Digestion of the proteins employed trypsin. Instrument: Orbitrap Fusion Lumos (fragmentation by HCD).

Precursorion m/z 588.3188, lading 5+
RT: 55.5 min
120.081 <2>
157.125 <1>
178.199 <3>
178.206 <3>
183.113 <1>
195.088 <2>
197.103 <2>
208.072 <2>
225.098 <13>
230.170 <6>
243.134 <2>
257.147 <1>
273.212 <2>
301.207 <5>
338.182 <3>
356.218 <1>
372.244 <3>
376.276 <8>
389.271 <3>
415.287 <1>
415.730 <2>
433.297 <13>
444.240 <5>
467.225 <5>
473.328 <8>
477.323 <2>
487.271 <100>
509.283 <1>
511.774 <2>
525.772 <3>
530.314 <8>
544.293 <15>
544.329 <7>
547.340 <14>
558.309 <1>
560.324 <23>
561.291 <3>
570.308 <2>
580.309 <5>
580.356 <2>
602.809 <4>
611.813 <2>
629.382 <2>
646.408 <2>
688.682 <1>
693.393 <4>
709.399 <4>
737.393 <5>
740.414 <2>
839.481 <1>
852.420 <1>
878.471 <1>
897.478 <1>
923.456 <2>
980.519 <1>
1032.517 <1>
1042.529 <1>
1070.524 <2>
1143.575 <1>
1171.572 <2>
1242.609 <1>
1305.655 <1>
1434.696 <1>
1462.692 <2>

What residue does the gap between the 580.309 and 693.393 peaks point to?
The difference is 113.084, which corresponds to leucine or isoleucine (L/I), residue mass 113.084.

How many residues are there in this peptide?
The peptide has 25 residues.

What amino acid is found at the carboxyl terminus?
That is lysine (K).

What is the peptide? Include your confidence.
SHIEIIHGYATFADGPRPTVEVNGK[TMT6plex]
Match probability: 90%
Runners-up: none

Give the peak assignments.
376.28 is y1, 433.30 is y2, 547.34 is y3, 646.41 is y4, 225.10 is b2, 338.18 is b3, 467.23 is b4, 580.31 is b5, 693.39 is b6, 415.73 is b7++, 444.24 is b8++, 525.77 is b9++, 561.29 is b10++, 611.81 is b11++, 1032.52 is b19++, 688.68 is b19+++, 415.29 is y2-H2O, 530.31 is y3-NH3, 629.38 is y4-NH3, 740.41 is y12-H2O++, 602.81 is b11-H2O++, 197.10 is a2, 356.22 is int(IEI), 120.08 is F immonium, 230.17 is tag ion

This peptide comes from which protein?
Glutathione reductase, mitochondrial (Gsr, P47791), residues 143 to 167.

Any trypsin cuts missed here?
No site was missed.

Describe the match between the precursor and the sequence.
From the calculated m/z, 588.3142, an error of +7.8 ppm follows.